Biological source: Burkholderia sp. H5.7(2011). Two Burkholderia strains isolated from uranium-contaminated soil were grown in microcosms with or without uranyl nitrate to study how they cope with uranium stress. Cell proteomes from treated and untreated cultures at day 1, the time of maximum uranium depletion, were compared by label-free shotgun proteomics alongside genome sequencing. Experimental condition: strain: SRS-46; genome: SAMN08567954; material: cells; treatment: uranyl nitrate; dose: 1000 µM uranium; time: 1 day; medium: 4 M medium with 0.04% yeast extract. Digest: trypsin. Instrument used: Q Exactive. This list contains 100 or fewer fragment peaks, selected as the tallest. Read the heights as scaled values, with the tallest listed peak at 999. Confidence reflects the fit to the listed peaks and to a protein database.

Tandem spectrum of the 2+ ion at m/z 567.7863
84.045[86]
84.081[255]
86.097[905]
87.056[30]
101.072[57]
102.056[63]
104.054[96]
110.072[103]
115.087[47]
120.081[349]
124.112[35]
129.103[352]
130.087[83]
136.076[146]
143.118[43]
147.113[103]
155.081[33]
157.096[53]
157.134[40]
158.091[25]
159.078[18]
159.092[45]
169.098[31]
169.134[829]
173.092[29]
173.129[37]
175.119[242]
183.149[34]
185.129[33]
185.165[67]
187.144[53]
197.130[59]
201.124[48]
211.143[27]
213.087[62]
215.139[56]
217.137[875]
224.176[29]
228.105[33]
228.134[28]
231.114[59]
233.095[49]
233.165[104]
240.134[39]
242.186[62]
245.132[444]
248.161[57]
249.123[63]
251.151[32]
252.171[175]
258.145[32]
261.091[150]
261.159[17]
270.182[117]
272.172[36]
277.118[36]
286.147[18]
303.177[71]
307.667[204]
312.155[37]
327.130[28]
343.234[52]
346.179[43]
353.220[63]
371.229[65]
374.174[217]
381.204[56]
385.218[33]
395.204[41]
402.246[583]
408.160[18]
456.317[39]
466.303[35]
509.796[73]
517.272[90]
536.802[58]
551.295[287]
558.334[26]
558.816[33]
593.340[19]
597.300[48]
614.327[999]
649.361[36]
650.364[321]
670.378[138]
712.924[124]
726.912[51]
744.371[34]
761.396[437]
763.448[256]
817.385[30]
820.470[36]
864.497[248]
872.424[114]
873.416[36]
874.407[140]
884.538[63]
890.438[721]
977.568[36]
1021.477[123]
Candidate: LMEFPDVGAR (99%)
Elemental formula: C50H79N13O15S
Explained intensity: 59%
Backbone bonds with an ion: 8 of 9
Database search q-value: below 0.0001
Stretches of unproven order: G8-A9
Fragment assignments: 614.33 y6+, 86.10 immonium L/I, 217.14 a2+, 890.44 y8+, 402.25 y4+, 245.13 b2+, 761.40 y7+, 129.10 int. VG-CO, 120.08 immonium F, 175.12 y1+, 374.17 b3+, 307.67 y6++, 261.09 int. ME, 1021.48 y9+, 872.42 y8-H2O+, 104.05 immonium M, 517.27 y5+, 84.05 immonium E-H2O, 303.18 y3+, 249.12 int. EF-CO, 102.06 immonium E, 213.09 int. PD, 381.20 y7++, 157.10 int. VG, 233.10 int. ME-CO, 597.30 y6-NH3+, 346.18 a3+, 312.16 int. PDV, 277.12 int. EF, 873.42 y8-NH3+, 744.37 y7-NH3+, 385.22 y4-NH3+, 228.13 int. VGA, 158.09 y1-NH3+, 408.16 int. MEF